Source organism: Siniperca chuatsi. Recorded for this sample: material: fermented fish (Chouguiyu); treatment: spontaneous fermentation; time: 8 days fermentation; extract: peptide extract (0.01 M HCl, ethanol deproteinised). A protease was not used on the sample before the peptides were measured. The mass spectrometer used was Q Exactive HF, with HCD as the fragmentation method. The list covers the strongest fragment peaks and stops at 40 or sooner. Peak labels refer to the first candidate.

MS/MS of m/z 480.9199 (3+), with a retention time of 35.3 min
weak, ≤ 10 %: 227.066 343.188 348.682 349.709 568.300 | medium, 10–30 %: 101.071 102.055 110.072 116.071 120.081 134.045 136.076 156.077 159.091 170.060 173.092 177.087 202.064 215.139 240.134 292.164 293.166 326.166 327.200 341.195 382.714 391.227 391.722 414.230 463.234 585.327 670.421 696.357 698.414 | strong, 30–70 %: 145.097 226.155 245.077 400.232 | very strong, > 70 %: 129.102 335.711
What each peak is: {"y2": 177.087, "b2": 173.092, "a2": 145.097, "imm. E": 102.055, "imm. Y": 136.076}
Candidate sequences: {"TAEEKMGIYKLTG": "60%"}
Measured neutral mass: 1439.738 Da